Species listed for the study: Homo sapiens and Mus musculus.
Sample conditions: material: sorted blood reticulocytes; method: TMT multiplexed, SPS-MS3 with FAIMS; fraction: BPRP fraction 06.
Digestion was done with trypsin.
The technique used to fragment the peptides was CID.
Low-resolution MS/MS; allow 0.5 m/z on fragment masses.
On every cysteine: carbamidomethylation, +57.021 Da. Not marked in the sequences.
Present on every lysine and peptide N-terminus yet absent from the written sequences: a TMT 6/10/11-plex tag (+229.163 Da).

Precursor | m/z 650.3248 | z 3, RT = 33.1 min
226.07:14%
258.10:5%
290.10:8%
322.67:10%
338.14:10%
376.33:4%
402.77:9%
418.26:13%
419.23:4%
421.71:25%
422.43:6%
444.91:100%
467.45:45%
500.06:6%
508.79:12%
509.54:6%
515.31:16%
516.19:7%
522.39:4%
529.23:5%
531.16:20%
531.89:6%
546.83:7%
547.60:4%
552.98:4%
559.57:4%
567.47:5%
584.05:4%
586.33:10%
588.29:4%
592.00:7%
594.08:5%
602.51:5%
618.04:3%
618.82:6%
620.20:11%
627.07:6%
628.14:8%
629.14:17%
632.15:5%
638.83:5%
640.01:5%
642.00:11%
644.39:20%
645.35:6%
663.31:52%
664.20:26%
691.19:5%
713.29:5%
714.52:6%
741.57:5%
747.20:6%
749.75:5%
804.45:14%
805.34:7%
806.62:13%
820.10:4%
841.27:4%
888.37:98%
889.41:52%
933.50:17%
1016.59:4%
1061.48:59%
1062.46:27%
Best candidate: ATIECEQPQPDLYR
Confidence: 99%
Competing matches: none close
Mods: only the fixed ones | Molecular formula: C81[13C]4H134N21[15N]O28S | Calculated mass: 1947.9563 Da | Explained intensity: 64% | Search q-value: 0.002 | From protein: Phospholipid-transporting ATPase 11C (Atp11c, Q9QZW0) | Position in protein: 207-220 | Measured neutral mass: 1947.953 Da | Order not shown by the fragments: A1-I3, P8-Q9, P10-D11, Y13-R14
Ion assignments: 444.91 -> y7++ | 888.37 -> y7 or b13++ | 1061.48 -> b7 | 663.31 -> y5 | 467.45 -> b6++ | 1062.46 -> b7 iso1 | 664.20 -> y5 iso1 | 644.39 -> b4 | 531.16 -> b7++ | 933.50 -> b6 | 515.31 -> b3 | 804.45 -> b5 | 226.07 -> y3++ | 806.62 -> b12++ | 508.79 -> y8++ | 338.14 -> y2 | 322.67 -> b4++ | 402.77 -> b5++ | 516.19 -> b3 iso1 | 805.34 -> b5 iso1 | 1016.59 -> y8